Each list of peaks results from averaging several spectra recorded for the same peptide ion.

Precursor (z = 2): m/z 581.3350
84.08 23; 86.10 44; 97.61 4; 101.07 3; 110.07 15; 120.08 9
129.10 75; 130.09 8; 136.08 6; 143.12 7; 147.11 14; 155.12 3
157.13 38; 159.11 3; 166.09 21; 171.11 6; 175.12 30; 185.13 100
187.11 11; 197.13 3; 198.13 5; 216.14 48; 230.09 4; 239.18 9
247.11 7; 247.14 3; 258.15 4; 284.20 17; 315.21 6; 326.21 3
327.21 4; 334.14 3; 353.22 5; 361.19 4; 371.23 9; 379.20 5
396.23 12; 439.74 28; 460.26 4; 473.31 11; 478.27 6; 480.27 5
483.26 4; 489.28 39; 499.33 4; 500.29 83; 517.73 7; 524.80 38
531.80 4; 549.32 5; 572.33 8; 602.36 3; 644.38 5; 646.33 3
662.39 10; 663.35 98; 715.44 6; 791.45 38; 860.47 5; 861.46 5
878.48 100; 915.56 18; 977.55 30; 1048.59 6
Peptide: LAVSKYPVER, probability 0.99
Chemical formula: C53H88N14O15; Theoretical neutral mass: 1160.6554 Da; Intensity explained: 79%; Bonds covered: 7 of 9; Protein match: tRNA pseudouridine synthase B (truB, P60340); Location: 203-212; Species: Escherichia coli; Residues the ladder does not order: P7-E9
Peaks accounted for:
84.08 23 = K-NH3 immonium; 86.10 44 = L/I immonium; 97.61 4 = unknown; 101.07 3 = unknown; 110.07 15 = unknown; 120.08 9 = unknown
129.10 75 = unknown; 130.09 8 = unknown; 136.08 6 = Y immonium; 143.12 7 = internal AV-CO; 147.11 14 = unknown; 155.12 3 = unknown
157.13 38 = a2; 159.11 3 = internal VS-CO; 166.09 21 = unknown; 171.11 6 = internal AV; 175.12 30 = y1; 185.13 100 = b2
187.11 11 = internal VS; 197.13 3 = internal PV; 198.13 5 = internal SK-H2O; 216.14 48 = internal SK; 230.09 4 = unknown; 239.18 9 = unknown
247.11 7 = unknown; 247.14 3 = unknown; 258.15 4 = internal AVS; 284.20 17 = b3; 315.21 6 = internal VSK; 326.21 3 = unknown
327.21 4 = unknown; 334.14 3 = unknown; 353.22 5 = b4-H2O; 361.19 4 = internal SKY-H2O; 371.23 9 = b4; 379.20 5 = internal SKY
396.23 12 = y6++; 439.74 28 = y7++; 460.26 4 = unknown; 473.31 11 = unknown; 478.27 6 = internal VSKY; 480.27 5 = y8-H2O++
483.26 4 = y4-NH3; 489.28 39 = y8++; 499.33 4 = b5; 500.29 83 = y4; 517.73 7 = unknown; 524.80 38 = y9++
531.80 4 = unknown; 549.32 5 = unknown; 572.33 8 = precursor-H2O++; 602.36 3 = unknown; 644.38 5 = b6-H2O; 646.33 3 = y5-NH3
662.39 10 = b6; 663.35 98 = y5; 715.44 6 = unknown; 791.45 38 = y6; 860.47 5 = y7-H2O; 861.46 5 = y7-H2O isotope
878.48 100 = y7; 915.56 18 = unknown; 977.55 30 = y8; 1048.59 6 = y9

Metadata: Sample from Escherichia coli. Spectra were acquired by HCD fragmentation.